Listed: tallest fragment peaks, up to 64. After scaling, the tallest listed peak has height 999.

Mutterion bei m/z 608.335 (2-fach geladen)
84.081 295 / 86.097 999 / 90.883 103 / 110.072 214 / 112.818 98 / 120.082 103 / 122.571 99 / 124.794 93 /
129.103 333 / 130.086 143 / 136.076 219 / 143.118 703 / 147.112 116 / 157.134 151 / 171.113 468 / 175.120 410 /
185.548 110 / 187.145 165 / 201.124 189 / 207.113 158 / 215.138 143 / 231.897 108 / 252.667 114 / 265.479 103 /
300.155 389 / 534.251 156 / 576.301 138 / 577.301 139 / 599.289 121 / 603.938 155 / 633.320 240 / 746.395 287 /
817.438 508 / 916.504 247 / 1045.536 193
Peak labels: 175.120 is y1+ +R | 534.251 is y4+ +ETE | 633.320 is y5+ +V | 746.395 is y6+ +L | 817.438 is y7+ +A | 916.504 is y8+ +V | 1045.536 is y9+ +E | 171.113 is b2+ +AV | 300.155 is b3+ +E | 143.118 is a2+ | 86.097 is imm. L/I
Best candidate: AVEVALVETER
Confidence in the match: firm, 99%
Chemical formula: C52H90N14O19; Monoisotopic mass: 1214.6507 Da; Intensity explained: 56%; From protein: BMC domain protein (HMP0721_2479, E6MKE3); Residues: 130-140; Taxon: Pseudoramibacter alactolyticus; Observed mass: 1214.655 Da

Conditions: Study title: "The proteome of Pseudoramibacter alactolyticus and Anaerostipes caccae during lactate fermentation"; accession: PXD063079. Organisms in this study: Anaerostipes caccae and Pseudoramibacter alactolyticus. Conditions of this sample: material: cells; time: mid-exponential phase. Peptides were produced with trypsin as the protease. The measurements used Q Exactive as the mass spectrometer and HCD for fragmentation.